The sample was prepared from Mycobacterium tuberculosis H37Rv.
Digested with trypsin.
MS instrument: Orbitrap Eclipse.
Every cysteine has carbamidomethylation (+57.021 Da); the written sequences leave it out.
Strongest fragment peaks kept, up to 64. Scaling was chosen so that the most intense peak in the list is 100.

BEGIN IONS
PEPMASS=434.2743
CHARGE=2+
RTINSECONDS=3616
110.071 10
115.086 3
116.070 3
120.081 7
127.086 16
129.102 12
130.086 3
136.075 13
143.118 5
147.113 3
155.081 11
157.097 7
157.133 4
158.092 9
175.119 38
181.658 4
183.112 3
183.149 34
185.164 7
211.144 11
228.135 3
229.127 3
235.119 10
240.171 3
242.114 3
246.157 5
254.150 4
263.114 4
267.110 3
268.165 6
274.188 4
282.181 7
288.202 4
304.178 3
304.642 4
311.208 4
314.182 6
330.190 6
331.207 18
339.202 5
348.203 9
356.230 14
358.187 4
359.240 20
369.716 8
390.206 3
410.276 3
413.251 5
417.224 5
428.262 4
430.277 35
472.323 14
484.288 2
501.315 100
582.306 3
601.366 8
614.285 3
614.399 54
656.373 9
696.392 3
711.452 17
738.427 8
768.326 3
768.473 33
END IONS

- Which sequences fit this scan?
  VGPLAVGVR
Certainty: secure
Also possible: -

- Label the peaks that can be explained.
  y5 at 501.32; y6 at 614.40; y1 at 175.12; y4 at 430.28; int PL-CO at 183.15; y8 at 768.47; y3 at 331.21; y7 at 711.45; int GP-CO at 127.09; y7++ at 356.23; a2 at 129.10; int PL at 211.14; int GP at 155.08; y1-NH3 at 158.09; b2 at 157.10; int PLA at 282.18; int GPL at 268.17; y3-NH3 at 314.18; int GPLA at 339.20; y4-NH3 at 413.25; b3 at 254.15; y2 at 274.19; int AVG at 228.14; y5-NH3 at 484.29

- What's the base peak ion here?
  At m/z 501.315 the ion is y5, which denotes the last 5 residues (AVGVR), charge 1+.